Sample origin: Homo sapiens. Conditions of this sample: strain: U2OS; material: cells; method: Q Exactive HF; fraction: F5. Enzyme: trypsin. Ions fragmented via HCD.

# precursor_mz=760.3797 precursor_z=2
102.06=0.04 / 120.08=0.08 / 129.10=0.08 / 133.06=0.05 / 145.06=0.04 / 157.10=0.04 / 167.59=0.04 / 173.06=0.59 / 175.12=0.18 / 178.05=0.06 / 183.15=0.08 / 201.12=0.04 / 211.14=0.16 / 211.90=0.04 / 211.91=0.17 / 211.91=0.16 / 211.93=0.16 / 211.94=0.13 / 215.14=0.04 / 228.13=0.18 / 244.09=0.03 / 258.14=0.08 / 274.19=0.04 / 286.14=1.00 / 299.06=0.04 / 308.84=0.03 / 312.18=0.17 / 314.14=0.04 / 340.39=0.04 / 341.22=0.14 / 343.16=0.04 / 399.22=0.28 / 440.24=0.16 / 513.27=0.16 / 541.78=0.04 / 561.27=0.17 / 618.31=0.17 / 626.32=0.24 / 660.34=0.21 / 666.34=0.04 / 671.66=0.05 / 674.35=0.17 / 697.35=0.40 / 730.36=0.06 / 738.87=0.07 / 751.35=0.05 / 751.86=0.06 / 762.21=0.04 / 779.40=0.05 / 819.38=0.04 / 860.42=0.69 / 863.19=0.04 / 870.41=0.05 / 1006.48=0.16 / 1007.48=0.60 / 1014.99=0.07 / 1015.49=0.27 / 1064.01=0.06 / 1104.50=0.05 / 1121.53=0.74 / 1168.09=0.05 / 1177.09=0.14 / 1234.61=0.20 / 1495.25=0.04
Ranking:
#1 (carb)-ELLNFYAWQHR: confident
Modifications: carbamylation on the N-terminus
Calculated mass: 1518.7368 Da
Error: +5.3 ppm
Bond coverage: 10 of 10
Protein's organism: Homo sapiens
Measured neutral mass: 1518.745 Da
Order not fixed by the main ion series: none
What each peak is: E immonium (102.06); F immonium (120.08); a(1) (145.06); b(1) (173.06); y(1) (175.12); internal LN (228.13); a(2) (258.14); b(2) (286.14); y(2) (312.18); internal LLN (341.22); b(3) (399.22); y(3) (440.24); b(4) (513.27); y(8)^2 (561.27); y(4) (626.32); b(5) (660.34); y(10)^2 (674.35); y(5) (697.35); precursor-NH3^2 (751.86); y(6) (860.42); y(7) (1007.48); y(8)-NH3 (1104.50); y(8) (1121.53); y(9) (1234.61)